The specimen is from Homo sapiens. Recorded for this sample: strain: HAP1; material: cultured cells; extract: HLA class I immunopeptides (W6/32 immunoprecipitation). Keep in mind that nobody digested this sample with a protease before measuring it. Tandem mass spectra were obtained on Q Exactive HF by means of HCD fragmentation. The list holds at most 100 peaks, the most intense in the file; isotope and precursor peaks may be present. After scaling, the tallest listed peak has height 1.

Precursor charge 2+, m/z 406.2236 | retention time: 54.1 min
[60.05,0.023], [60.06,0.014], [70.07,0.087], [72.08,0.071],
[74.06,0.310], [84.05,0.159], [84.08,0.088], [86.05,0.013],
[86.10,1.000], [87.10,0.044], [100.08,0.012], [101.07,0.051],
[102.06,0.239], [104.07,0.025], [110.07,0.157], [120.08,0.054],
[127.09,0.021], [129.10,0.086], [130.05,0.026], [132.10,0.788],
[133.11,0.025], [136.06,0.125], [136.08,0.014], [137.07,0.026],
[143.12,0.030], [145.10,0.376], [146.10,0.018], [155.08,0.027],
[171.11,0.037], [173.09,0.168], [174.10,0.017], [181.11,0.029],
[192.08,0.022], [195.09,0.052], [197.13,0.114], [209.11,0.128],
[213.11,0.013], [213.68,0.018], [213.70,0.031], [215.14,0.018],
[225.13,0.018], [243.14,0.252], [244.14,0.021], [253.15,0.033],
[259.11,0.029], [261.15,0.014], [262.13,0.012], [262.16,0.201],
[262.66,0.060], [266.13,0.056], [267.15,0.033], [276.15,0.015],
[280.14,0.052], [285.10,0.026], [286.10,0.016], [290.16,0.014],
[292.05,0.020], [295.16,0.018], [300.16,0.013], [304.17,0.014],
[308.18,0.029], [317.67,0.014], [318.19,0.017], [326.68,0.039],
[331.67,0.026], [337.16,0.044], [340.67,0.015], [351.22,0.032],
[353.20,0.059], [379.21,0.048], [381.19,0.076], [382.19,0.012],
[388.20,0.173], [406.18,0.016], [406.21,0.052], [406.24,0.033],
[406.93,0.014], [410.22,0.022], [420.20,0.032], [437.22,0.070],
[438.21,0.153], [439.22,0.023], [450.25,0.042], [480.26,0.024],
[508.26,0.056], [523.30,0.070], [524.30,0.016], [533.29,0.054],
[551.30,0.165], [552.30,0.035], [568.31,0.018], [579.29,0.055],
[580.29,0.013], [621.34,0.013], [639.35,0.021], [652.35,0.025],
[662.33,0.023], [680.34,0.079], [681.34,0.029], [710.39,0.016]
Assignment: TAAHGLEL [99%]
Chemical formula: C35H58N10O12
Intensity explained: 72%
Neutral mass: 810.433 Da
Stretches of unproven order: none
Assigned peaks: 86.10: imm. L/I | 132.10: y1 | 145.10: a2 | 74.06: a1 | 243.14: y2-H2O | 102.06: imm. E | 173.09: b2 | 551.30: b6 | 84.05: imm. E-H2O | 110.07: imm. H | 438.21: b5 | 209.11: int(AH) | 680.34: b7 | 381.19: b4 | 437.22: int(HGLE) | 523.30: a6 | 353.20: a4 | 266.13: int(AHG) | 533.29: b6-H2O | 195.09: int(HG) | 280.14: int(AAH) | 379.21: int(AHGL) | 337.16: int(AAHG) | 87.10: imm. L/I 13C | 171.11: int(GL) | 552.30: b6 13C | 267.15: b6-H2O(2+) | 420.20: b5-H2O | 143.12: int(GL-CO) | 681.34: b7 13C | 181.11: int(AH-CO) | 308.18: int(HGL) | 155.08: b2-H2O | 331.67: b7-H2O(2+) | 133.11: y1 13C | 652.35: a7 | 662.33: b7-H2O | 439.22: b5 13C | 410.22: a5 | 639.35: y6 | 244.14: y2-H2O 13C | 146.10: a2 13C | 568.31: y5 | 174.10: b2 13C | 710.39: y7 | 524.30: a6 13C | 276.15: b6(2+) | 340.67: b7(2+) | 261.15: y2 | 300.16: int(GLE) | 621.34: y6-H2O | 382.19: b4 13C